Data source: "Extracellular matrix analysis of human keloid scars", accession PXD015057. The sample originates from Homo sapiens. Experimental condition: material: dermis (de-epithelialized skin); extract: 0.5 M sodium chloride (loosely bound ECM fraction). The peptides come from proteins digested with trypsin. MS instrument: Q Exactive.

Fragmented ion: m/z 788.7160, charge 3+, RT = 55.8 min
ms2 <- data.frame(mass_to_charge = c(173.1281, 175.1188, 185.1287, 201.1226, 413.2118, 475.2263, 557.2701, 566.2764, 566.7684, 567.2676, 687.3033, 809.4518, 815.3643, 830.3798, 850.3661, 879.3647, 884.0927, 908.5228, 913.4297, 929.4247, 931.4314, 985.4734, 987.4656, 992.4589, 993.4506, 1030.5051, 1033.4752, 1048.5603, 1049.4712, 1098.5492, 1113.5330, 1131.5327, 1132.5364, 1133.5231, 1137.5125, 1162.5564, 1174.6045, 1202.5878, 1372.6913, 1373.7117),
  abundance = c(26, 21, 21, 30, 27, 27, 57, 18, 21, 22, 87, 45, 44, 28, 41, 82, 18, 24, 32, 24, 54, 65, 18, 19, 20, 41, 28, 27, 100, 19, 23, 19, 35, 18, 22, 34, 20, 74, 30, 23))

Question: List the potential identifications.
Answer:
1) ALC(+57.02)DRDVTVTAIGIGDM(+15.99)FHEK 99%

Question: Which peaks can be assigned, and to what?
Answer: y(3)+ (413.2118), y(7)+ (879.3647), y(8)+ (992.4589), y(9)+ (1049.4712), y(10)+ (1162.5564), b(2)+ (185.1287), b(7)+ (830.3798), b(8)+ (931.4314), b(9)+ (1030.5051), b(10)+ (1131.5327), b(10)++ (566.2764), b(11)+ (1202.5878), b(13)+ (1372.6913), y(7)-CH4SO+ (815.3643), y(9)-CH4SO+ (985.4734), b(8)-H2O+ (913.4297), b(10)-H2O+ (1113.5330), b(10)-H2O++ (557.2701), int(VT-CO) (173.1281), int(VT) (201.1226)

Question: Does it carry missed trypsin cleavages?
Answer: Yes: after R5 (1 in all).

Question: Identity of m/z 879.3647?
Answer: The m/z 879.3647 peak is y(7)+, meaning the last 7 residues (GDMFHEK), charge 1+.

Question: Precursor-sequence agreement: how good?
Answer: The calculated m/z is 788.7156, so the error is +0.5 ppm.

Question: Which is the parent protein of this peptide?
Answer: Collagen alpha-2(VI) chain (COL6A2, P12110), residues 746 to 766.